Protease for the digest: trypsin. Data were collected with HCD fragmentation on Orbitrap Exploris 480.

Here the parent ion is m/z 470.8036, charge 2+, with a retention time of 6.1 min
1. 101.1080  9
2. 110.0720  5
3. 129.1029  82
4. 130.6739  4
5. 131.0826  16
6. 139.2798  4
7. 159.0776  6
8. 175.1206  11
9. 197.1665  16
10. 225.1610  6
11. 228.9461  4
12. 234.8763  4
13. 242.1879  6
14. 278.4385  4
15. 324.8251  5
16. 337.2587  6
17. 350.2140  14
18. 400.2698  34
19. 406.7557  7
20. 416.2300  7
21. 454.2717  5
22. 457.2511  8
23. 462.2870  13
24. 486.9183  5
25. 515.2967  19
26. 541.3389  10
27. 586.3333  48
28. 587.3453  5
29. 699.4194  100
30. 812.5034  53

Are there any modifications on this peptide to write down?
No, none to report.

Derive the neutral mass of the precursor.
By the relation M = (m/z − 1.00728) × 2, M is 939.593 Da.

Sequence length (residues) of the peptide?
Number of residues: 8.

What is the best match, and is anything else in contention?
KLLADKPR
Match confidence: 99%

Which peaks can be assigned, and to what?
175.1206: y1, 400.2698: y3, 515.2967: y4, 586.3333: y5, 699.4194: y6, 350.2140: y6++, 812.5034: y7, 406.7557: y7++, 242.1879: b2, 541.3389: b5, 225.1610: b2-NH3, 337.2587: b3-H2O, 101.1080: a1, 462.2870: p-NH3++

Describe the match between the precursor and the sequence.
Theory gives m/z 470.8006; the error is then +6.5 ppm.

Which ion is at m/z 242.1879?
That's b2 at m/z 242.1879, in other words the first 2 residues (KL), charge 1+.

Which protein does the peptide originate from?
Integrase (C3Y92_20620, A0A4P6HQU1, Solidesulfovibrio carbinolicus), residues 33 to 40.

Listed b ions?
b2 and b5.